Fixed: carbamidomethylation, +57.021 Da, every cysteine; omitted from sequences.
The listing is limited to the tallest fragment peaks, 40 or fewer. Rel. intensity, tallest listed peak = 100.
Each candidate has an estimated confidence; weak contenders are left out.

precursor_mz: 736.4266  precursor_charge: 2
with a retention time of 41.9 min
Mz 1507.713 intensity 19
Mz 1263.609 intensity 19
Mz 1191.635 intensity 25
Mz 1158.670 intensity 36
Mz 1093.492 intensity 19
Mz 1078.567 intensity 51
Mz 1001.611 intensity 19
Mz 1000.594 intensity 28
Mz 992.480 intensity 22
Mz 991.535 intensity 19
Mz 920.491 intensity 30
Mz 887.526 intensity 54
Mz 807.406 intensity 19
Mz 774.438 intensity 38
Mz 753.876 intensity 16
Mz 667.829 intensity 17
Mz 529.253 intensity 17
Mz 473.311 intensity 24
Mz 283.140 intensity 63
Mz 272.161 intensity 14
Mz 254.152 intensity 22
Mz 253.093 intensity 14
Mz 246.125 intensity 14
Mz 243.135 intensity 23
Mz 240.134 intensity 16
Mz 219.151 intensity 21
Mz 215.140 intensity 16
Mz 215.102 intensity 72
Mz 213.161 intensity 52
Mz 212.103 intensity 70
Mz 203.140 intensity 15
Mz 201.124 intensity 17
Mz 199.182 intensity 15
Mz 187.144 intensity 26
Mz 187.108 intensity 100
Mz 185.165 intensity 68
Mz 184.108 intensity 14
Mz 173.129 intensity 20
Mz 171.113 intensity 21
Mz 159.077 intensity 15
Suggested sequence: DVVGTLIDSVNIVK (confidence 90%)
PTMs: none; Formula: C65H114N16O22; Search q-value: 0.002; Specificity: one end was not made by the enzyme; Stretches of unproven order: D1-V2, G4-T5, D8-V10, N11-K14
Labelled peaks:
| m/z | ion |
|---|---|
| 187.108 | a2+ |
| 215.102 | b2+ |
| 887.526 | y8+ |
| 774.438 | y7+ |
| 1158.670 | y11+ |
| 1000.594 | y9+ |
| 473.311 | y4+ |
| 254.152 | int(GTL-H2O) |
| 272.161 | int(GTL) |

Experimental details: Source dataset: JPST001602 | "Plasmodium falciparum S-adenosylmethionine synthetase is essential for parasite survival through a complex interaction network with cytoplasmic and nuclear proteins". Experimental condition: organism: Plasmodium falciparum; strain: NF54; extract: streptavidin pull-down of biotinylated proteins; method: nanoLC-MS/MS Orbitrap Exploris 480 DDA positive mode. Proteolysis was carried out with trypsin. The method of fragmentation was HCD.